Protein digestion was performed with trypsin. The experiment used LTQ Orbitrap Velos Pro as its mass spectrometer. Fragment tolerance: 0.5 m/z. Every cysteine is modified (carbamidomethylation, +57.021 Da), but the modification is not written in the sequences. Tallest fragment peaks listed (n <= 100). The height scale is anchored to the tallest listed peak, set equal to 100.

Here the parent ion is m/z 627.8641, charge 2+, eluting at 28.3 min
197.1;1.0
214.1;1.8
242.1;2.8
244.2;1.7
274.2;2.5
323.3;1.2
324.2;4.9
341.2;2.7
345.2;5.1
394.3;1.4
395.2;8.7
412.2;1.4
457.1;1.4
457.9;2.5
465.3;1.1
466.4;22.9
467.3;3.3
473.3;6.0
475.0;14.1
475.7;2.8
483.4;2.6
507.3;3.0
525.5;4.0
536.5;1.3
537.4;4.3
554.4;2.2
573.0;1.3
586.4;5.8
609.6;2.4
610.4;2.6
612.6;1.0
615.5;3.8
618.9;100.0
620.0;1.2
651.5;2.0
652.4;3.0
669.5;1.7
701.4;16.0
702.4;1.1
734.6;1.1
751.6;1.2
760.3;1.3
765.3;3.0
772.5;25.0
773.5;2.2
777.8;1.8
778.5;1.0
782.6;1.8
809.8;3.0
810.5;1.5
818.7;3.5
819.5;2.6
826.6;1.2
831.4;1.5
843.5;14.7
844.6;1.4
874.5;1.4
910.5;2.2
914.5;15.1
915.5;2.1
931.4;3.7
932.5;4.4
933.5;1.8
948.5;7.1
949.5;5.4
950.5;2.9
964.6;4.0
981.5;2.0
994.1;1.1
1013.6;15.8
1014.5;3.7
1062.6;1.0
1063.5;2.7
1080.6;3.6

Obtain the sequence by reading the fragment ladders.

Taking the precursor at m/z 627.8641 with its charge of 2+, we get a neutral mass of 1253.714 Da.

y fragments, read from the C-terminus, starting with one water and one proton (19.018):
y2 274.2: +255.2 = possibly R + V (order not shown)
y3 345.2: +71.0 = A
y4 473.3: +128.1 = K/Q
y5 586.4: +113.1 = L/I
y6 701.4: +115.0 = D
y7 772.5: +71.1 = A
y8 843.5: +71.0 = A
y9 914.5: +71.0 = A
y10 1013.6: +99.1 = V
From: last y ion; to: whole peptide (MH+); difference: 241.1 = possibly K/Q + L/I (order not shown)

The b-ion series, read from the N-terminus, with a start of 1.007 (one proton):
b2 242.1: +241.1 = possibly K/Q + L/I (order not shown)
b3 341.2: +99.1 = V
b5 483.4: +142.2 = possibly A + A
b6 554.4: +71.0 = A
b(n) 910.5: +356.1 = an unresolved gap
b(n) 1080.6: +170.1 = possibly A + V, or G + L/I (order not shown)
MH+ - H2O - last b ion: 156.1 = R

Given the precursor mass, the b ion at 1080.6 and the y ion at 274.2 break bonds that are 99.1 apart: V

These steps get as far as <241.1>VAAADL(K/Q)AVR, leaving the gaps open. Read L as L or I.

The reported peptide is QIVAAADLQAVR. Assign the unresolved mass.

- QI: calculated 241.143, observed 241.1
The peptide's calculated mass is 1253.709 Da.

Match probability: 99%
Labelled peaks:
274.2	y2
345.2	y3
473.3	y4
586.4	y5
701.4	y6
772.5	y7
843.5	y8
914.5	y9
457.9	y9++
1013.6	y10
507.3	y10++
242.1	b2
341.2	b3
483.4	b5
554.4	b6
910.5	b9
1080.6	b11
324.2	b3-NH3
395.2	b4-NH3
466.4	b5-NH3
537.4	b6-NH3
652.4	b7-NH3
964.6	b10-NH3
1063.5	b11-NH3
618.9	parent-H2O++
467.3	b5-NH3 iso1
702.4	y6 iso1
773.5	y7 iso1
844.6	y8 iso1
915.5	y9 iso1
1014.5	y10 iso1